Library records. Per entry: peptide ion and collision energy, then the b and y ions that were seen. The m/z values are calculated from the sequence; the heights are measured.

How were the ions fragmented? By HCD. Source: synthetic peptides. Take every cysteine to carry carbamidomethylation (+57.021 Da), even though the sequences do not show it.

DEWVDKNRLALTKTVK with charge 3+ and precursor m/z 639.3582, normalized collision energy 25
147.113 = 21% (y1)
245.077 = 32% (b2)
347.229 = 5% (y3)
431.156 = 100% (b3)
522.249 = 7% (b8(2+))
530.225 = 42% (b4)
636.411 = 26% (y11(2+))
693.925 = 29% (y12(2+))
743.459 = 36% (y13(2+))
785.423 = 7% (b13(2+))
835.947 = 7% (b14(2+))
836.499 = 27% (y14(2+))
885.481 = 15% (b15(2+))

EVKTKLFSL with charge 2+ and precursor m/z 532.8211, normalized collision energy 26
132.102 = 16% (y1)
219.134 = 87% (y2)
229.118 = 24% (b2)
366.202 = 21% (y3)
418.766 = 100% (y7(2+))
423.758 = 7% (b7(2+))
458.261 = 38% (b4)
467.274 = 41% (b8(2+))
468.300 = 76% (y8(2+))
586.356 = 5% (b5)
607.381 = 25% (y5)
699.440 = 15% (b6)
708.429 = 81% (y6)
836.524 = 98% (y7)
846.508 = 31% (b7)
933.540 = 11% (b8)

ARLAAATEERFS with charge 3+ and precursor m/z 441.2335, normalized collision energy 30
106.050 = 30% (y1)
242.156 = 4% (b5(2+))
253.118 = 5% (y2)
277.674 = 2% (b6(2+))
328.198 = 8% (b7(2+))
341.230 = 8% (b3)
384.680 = 4% (y6(2+))
409.219 = 24% (y3)
412.267 = 32% (b4)
483.304 = 93% (b5)
535.291 = 11% (b10(2+))
538.262 = 100% (y4)
554.341 = 85% (b6)
655.389 = 13% (b7)
667.305 = 76% (y5)
768.352 = 35% (y6)
839.389 = 7% (y7)

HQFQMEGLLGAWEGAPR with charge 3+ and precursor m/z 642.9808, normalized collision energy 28
175.119 = 4% (y1)
266.125 = 4% (b2)
272.172 = 17% (y2)
343.209 = 7% (y3)
358.180 = 10% (y6(2+))
400.230 = 47% (y4)
401.171 = 7% (b6(2+))
413.193 = 3% (b3)
429.682 = 14% (b7(2+))
478.751 = 6% (y9(2+))
486.224 = 13% (b8(2+))
529.273 = 36% (y5)
541.252 = 10% (b4)
542.766 = 10% (b9(2+))
563.804 = 1% (y11(2+))
571.277 = 10% (b10(2+))
606.795 = 2% (b11(2+))
672.292 = 8% (b5)
699.835 = 2% (b12(2+))
715.352 = 44% (y6)
786.389 = 18% (y7)
801.335 = 7% (b6)
843.411 = 100% (y8)
858.356 = 58% (b7)
956.495 = 21% (y9)
971.440 = 60% (b8)
1069.579 = 1% (y10)
1084.524 = 8% (b9)
1126.600 = 3% (y11)
1141.546 = 6% (b10)
1212.583 = 17% (b11)

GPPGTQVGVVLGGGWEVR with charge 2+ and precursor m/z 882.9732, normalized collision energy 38
155.081 = 51% (b2)
175.119 = 25% (y1)
252.134 = 15% (b3)
274.187 = 29% (y2)
309.156 = 11% (b4)
403.230 = 1% (y3)
410.203 = 7% (b5)
538.262 = 8% (b6)
589.309 = 2% (y4)
637.330 = 7% (b7)
646.331 = 5% (y5)
694.352 = 3% (b8)
703.352 = 8% (y6)
757.410 = 1% (y15(2+))
760.374 = 36% (y7)
793.420 = 4% (b9)
805.936 = 1% (y16(2+))
854.462 = 12% (y17(2+))
873.458 = 35% (y8)
972.526 = 44% (y9)
1071.595 = 15% (y10)
1128.616 = 100% (y11)
1227.684 = 45% (y12)
1355.743 = 14% (y13)
1456.791 = 6% (y14)
1513.812 = 12% (y15)
1610.865 = 35% (y16)

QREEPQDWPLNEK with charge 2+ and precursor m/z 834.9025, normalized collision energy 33
285.167 = 13% (b2)
390.198 = 19% (y3)
503.282 = 13% (y4)
543.252 = 26% (b4)
600.335 = 56% (y5)
786.414 = 20% (y6)
883.390 = 100% (b7)
1069.470 = 48% (b8)
1279.607 = 14% (b10)

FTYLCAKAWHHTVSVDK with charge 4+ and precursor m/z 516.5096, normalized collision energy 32
147.113 = 43% (y1)
249.123 = 44% (b2)
262.140 = 34% (y2)
361.208 = 6% (y3)
393.211 = 48% (y7(2+))
448.240 = 32% (y4)
460.246 = 2% (y12(3+))
461.741 = 13% (y8(2+))
513.589 = 25% (y13(3+))
547.309 = 20% (y5)
551.284 = 48% (y14(3+))
554.780 = 3% (y9(2+))
590.299 = 22% (y10(2+))
605.638 = 78% (y15(3+))
639.321 = 55% (y16(3+))
639.642 = 55% (b16(3+))
648.356 = 42% (y6)
654.346 = 21% (y11(2+))
689.865 = 42% (y12(2+))
769.880 = 100% (y13(2+))
785.415 = 29% (y7)
808.396 = 3% (b13(2+))
826.422 = 63% (y14(2+))
922.474 = 15% (y8)
1108.553 = 9% (y9)
1179.591 = 9% (y10)

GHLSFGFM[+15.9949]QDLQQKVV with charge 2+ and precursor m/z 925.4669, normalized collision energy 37
195.088 = 100% (b2)
217.155 = 2% (y2)
308.172 = 35% (b3)
345.250 = 6% (y3)
395.204 = 10% (b4)
473.308 = 2% (y4)
542.272 = 4% (b5)
568.745 = 2% (b10(2+))
599.294 = 6% (b6)
601.367 = 1% (y5)
714.451 = 2% (y6)
746.362 = 11% (b7)
893.397 = 3% (b8)
1021.456 = 2% (b9)
1136.483 = 5% (b10)
1249.567 = 3% (b11)
1377.626 = 2% (b12)

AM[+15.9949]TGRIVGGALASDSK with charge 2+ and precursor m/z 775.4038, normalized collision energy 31
147.113 = 51% (y1)
219.080 = 5% (b2)
234.145 = 100% (y2)
349.172 = 21% (y3)
430.226 = 3% (b9(2+))
436.204 = 42% (y4)
465.745 = 13% (b10(2+))
507.241 = 26% (y5)
509.282 = 16% (y11(2+))
522.287 = 6% (b11(2+))
533.250 = 5% (b5)
615.844 = 8% (y13(2+))
620.325 = 12% (y6)
646.334 = 4% (b6)
666.367 = 8% (y14(2+))
691.362 = 3% (y7)
702.351 = 3% (b15(2+))
739.885 = 4% (y15(2+))
745.403 = 11% (b7)
748.384 = 4% (y8)
802.424 = 4% (b8)
805.405 = 22% (y9)
859.445 = 6% (b9)
904.473 = 9% (y10)
930.483 = 31% (b10)
1017.557 = 7% (y11)
1043.567 = 23% (b11)
1114.604 = 21% (b12)
1173.659 = 4% (y12)
1201.636 = 9% (b13)
1316.663 = 39% (b14)
1331.728 = 4% (y14)
1403.695 = 9% (b15)

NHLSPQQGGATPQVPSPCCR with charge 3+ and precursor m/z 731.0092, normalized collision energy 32
175.119 = 3% (y1)
252.109 = 5% (b2)
296.620 = 5% (y4(2+))
365.193 = 6% (b3)
388.663 = 14% (y6(2+))
431.712 = 3% (b8(2+))
438.197 = 1% (y7(2+))
452.225 = 12% (b4)
460.223 = 7% (b9(2+))
495.741 = 3% (b10(2+))
546.265 = 3% (b11(2+))
549.278 = 1% (b5)
550.752 = 6% (y9(2+))
592.233 = 12% (y4)
601.276 = 1% (y10(2+))
658.821 = 3% (b13(2+))
677.337 = 5% (b6)
679.265 = 6% (y5)
708.355 = 1% (b14(2+))
776.318 = 100% (y6)
805.395 = 5% (b7)
862.417 = 4% (b8)
875.386 = 11% (y7)
919.438 = 5% (b9)
990.475 = 10% (b10)
1003.445 = 5% (y8)
1091.523 = 19% (b11)
1100.498 = 28% (y9)
1201.545 = 1% (y10)
1316.634 = 3% (b13)
1415.703 = 3% (b14)